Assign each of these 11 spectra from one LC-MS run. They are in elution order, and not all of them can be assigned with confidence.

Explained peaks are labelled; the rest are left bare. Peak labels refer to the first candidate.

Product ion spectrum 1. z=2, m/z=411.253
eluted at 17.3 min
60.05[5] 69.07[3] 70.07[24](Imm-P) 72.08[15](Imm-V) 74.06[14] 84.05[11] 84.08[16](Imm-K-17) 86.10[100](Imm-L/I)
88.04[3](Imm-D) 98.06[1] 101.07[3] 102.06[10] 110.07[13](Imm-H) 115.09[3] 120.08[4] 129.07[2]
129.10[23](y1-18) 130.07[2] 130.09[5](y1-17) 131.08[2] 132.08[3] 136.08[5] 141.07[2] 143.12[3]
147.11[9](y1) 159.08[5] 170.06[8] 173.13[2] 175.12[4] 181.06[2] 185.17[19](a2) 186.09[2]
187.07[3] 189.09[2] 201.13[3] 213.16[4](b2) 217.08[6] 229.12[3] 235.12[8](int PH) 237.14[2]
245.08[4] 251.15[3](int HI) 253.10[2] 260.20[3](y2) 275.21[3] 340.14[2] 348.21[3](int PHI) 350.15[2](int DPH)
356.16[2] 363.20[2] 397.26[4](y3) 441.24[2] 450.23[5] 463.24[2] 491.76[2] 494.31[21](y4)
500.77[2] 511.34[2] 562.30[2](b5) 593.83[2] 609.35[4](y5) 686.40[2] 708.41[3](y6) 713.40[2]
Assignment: IVDPHIK (confidence 0.90)
Chemical formula: C38H64N10O10 | Explained intensity: 65% | Bonds covered: 6 of 6 | Protein match: Neutral alpha-glucosidase AB (GANAB, Q14697) | Termini: one end was not made by the enzyme | Order not fixed by the main ion series: none

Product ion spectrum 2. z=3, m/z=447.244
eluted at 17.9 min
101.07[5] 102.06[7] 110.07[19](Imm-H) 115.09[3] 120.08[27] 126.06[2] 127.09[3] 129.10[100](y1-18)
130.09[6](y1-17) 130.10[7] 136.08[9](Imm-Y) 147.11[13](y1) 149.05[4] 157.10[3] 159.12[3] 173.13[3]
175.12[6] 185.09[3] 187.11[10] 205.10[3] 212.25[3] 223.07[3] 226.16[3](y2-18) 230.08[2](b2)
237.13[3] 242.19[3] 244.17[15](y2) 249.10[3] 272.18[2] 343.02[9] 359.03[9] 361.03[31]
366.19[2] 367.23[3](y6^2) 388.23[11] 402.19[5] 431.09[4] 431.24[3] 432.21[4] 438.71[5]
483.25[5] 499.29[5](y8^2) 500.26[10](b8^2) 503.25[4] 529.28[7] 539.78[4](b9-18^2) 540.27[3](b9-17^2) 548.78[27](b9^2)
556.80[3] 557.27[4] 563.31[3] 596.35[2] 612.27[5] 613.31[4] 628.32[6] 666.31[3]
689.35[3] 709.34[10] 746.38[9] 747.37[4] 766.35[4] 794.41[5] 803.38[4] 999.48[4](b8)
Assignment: NDLTYHVRPPK (confidence 0.90)
Chemical formula: C60H94N18O17 | Explained intensity: 45% | Bonds covered: 6 of 10 | Protein match: Calcium uniporter protein, mitochondrial (MCU, Q8NE86) | Termini: one end was not made by the enzyme | Order not fixed by the main ion series: N1-D2, T4-Y5, H6-R8

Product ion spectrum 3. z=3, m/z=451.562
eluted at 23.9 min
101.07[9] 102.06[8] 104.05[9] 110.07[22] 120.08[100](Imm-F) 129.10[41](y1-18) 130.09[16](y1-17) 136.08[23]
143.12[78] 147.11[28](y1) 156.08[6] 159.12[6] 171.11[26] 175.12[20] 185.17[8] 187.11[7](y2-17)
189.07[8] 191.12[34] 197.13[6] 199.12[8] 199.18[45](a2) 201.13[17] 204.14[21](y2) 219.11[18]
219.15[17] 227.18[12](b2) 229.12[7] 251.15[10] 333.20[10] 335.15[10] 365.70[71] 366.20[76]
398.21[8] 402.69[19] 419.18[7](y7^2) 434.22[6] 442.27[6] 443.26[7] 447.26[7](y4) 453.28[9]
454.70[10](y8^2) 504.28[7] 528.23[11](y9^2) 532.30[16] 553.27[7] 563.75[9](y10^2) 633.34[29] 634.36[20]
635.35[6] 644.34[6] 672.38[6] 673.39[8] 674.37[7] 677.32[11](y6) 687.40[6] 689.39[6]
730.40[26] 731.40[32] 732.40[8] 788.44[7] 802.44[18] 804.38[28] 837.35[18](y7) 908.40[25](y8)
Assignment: LLAFAC[Carbamidomethyl]DDKDGK (confidence 0.99)
Chemical formula: C58H93N15O20S | Explained intensity: 31% | Bonds covered: 8 of 11 | Protein match: THO complex subunit 3 (THOC3, Q96J01) | Termini: one end was not made by the enzyme | Order not fixed by the main ion series: K9-D10

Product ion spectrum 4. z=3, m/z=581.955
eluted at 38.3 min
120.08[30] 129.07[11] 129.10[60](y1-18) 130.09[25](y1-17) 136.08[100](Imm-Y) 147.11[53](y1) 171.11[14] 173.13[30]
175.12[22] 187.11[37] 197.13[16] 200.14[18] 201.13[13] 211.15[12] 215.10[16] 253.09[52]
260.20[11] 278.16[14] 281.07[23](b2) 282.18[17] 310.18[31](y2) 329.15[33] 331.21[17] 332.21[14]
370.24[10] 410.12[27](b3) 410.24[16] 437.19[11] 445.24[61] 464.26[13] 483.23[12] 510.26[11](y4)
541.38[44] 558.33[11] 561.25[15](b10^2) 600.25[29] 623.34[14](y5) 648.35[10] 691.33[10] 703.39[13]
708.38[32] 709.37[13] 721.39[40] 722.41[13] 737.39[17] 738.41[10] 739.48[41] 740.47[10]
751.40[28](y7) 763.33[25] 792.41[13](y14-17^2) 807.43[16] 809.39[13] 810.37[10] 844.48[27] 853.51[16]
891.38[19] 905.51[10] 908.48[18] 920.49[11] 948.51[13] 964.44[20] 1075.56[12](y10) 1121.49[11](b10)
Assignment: C[Pyro-carbamidomethyl]HEMKPNLGAIAEYK (confidence 0.75); alternatively none of these (confidence 0.25)

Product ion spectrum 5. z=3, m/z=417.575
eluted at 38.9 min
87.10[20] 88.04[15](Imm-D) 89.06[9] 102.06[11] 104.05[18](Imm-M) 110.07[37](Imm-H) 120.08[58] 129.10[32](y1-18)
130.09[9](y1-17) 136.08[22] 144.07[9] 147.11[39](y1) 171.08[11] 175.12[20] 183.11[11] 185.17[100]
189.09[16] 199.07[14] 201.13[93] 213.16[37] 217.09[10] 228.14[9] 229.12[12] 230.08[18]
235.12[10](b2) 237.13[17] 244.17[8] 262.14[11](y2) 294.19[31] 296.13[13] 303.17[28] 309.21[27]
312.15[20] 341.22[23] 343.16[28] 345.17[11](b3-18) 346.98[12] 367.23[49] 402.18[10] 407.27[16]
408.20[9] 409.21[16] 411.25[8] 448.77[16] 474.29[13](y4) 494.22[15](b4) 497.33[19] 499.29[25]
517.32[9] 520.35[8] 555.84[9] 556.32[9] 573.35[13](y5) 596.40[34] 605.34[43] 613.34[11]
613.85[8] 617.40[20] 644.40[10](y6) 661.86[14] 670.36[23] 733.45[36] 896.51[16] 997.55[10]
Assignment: HPQMIAVLVDK (confidence 0.90)
Chemical formula: C56H95N15O15S | Explained intensity: 17% | Bonds covered: 7 of 10 | Protein match: Nuclear cap-binding protein subunit 1 (NCBP1, Q09161) | Termini: one end was not made by the enzyme | Order not fixed by the main ion series: H1-P2, Q3-M4, L8-V9

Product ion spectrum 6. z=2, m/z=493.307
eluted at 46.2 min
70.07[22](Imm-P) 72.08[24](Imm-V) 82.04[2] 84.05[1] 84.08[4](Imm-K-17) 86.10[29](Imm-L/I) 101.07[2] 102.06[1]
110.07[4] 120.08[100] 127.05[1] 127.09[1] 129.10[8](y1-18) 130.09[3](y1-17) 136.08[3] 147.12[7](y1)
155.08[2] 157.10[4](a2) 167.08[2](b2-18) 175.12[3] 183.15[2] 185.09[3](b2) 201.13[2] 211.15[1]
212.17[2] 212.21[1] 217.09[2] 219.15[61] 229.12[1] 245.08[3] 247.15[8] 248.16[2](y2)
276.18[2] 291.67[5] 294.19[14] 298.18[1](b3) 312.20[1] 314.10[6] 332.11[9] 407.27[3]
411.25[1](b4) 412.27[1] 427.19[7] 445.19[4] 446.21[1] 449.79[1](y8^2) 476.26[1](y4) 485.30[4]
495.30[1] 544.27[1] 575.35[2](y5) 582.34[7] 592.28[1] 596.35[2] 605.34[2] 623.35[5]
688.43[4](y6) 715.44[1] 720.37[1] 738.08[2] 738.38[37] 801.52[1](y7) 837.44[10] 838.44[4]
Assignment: SPIIVDITK (confidence 0.90)
Chemical formula: C45H80N10O14 | Explained intensity: 26% | Bonds covered: 7 of 8 | Protein match: Lysosomal acid glucosylceramidase (GBA1, P04062) | Termini: one end was not made by the enzyme | Order not fixed by the main ion series: D6-I7

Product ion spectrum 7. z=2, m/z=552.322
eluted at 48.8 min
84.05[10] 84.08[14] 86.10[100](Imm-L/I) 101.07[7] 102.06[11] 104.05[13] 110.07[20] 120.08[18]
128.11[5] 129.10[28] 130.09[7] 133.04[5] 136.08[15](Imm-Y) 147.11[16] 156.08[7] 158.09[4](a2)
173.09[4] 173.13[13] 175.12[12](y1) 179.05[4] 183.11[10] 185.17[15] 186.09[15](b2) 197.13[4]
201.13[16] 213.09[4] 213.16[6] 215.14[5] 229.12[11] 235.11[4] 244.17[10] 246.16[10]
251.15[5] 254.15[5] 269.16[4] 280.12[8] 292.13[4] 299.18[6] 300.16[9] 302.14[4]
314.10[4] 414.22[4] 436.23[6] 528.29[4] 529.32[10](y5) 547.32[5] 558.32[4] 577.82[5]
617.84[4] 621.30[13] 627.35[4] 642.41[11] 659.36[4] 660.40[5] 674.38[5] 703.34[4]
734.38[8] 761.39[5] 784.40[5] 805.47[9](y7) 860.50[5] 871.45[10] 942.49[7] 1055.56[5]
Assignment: ANLYISGLPR (confidence 0.35); alternatively none of these (confidence 0.65)

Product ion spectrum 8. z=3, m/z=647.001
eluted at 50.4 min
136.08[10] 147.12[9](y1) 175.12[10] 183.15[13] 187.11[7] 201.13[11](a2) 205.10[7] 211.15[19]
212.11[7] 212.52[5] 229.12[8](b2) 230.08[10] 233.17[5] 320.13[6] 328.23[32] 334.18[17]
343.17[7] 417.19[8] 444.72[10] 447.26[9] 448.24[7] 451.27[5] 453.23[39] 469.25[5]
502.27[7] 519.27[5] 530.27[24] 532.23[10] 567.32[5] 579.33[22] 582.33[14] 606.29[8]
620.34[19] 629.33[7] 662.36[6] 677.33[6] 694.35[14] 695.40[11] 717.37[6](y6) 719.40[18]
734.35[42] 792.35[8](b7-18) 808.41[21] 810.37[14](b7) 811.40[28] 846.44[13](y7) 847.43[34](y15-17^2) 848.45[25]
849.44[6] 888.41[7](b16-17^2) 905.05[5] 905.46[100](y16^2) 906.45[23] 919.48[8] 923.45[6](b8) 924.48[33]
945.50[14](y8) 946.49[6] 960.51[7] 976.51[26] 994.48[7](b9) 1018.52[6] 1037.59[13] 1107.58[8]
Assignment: EVSHWGNIAVEENVDLK (confidence 0.30); alternatively none of these (confidence 0.70)

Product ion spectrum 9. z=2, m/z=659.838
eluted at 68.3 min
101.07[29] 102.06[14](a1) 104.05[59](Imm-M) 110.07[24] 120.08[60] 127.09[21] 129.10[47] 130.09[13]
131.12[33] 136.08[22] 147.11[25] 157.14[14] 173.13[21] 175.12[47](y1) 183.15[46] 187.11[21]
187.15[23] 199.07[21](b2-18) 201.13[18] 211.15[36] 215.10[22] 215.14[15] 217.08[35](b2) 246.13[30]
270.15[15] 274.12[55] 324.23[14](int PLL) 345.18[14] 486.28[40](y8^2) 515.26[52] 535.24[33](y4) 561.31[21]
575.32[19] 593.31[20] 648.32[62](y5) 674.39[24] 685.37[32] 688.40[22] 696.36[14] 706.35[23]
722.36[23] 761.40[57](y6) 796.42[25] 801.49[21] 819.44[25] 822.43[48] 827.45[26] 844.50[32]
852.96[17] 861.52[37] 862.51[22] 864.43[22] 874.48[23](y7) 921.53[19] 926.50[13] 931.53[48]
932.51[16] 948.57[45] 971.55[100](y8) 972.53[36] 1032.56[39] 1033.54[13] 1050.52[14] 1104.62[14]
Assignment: ESMPLLLEC[Carbamidomethyl]AR (confidence 0.99)
Chemical formula: C55H95N15O18S2 | Explained intensity: 27% | Bonds covered: 7 of 10 | Protein match: Importin-5 (IPO5, O00410) | Termini: one end was not made by the enzyme | Order not fixed by the main ion series: E1-S2, E8-A10

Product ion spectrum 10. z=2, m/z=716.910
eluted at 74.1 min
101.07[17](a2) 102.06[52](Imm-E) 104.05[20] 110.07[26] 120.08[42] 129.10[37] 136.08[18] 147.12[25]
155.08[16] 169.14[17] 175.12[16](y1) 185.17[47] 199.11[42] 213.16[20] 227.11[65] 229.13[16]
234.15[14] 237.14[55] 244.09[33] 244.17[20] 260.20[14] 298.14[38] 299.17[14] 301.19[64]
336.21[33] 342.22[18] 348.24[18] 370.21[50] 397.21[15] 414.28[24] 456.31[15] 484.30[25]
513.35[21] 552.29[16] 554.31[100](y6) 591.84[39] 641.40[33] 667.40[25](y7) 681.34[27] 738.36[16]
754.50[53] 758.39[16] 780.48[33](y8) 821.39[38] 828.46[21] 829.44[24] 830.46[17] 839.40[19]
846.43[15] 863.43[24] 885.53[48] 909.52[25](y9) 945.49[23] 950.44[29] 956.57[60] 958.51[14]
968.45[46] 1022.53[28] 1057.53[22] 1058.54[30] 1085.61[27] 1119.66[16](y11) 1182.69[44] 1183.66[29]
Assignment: AGGAGPLELLPGGPAR (confidence 0.90)
Chemical formula: C63H105N19O19 | Explained intensity: 15% | Bonds covered: 6 of 15 | Protein match: CCAAT/enhancer-binding protein delta (CEBPD, P49716) | Order not fixed by the main ion series: A1-G5, P6-L7, P11-A15

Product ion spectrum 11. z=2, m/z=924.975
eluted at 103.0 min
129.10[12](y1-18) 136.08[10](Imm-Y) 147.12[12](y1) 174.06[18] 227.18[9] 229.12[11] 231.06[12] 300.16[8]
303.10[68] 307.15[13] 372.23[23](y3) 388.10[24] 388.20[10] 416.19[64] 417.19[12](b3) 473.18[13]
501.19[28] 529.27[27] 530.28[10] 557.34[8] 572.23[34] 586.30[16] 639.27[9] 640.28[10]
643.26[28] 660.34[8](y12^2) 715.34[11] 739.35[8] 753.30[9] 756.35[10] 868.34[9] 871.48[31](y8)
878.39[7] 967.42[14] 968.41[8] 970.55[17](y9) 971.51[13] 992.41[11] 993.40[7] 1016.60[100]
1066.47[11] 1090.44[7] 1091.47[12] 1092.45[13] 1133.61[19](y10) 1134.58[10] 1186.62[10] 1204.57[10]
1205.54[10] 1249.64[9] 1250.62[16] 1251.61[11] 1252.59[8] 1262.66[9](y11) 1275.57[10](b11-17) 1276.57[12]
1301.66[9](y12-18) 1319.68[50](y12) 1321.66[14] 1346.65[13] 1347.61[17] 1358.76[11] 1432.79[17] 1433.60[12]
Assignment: [Carbamyl]-MELLGEYVGQEGKPQK (confidence 0.70); alternatively none of these (confidence 0.30)

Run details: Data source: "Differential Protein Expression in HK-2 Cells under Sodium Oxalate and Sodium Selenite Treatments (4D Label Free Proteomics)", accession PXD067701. The sample was sourced from Homo sapiens. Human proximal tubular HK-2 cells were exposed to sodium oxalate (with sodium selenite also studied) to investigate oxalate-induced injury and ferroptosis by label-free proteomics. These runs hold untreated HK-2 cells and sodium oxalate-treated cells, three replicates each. Sample conditions: strain: HK-2; material: cells. The peptides come from proteins digested with trypsin. Tandem mass spectra were obtained on Q Exactive by means of HCD fragmentation.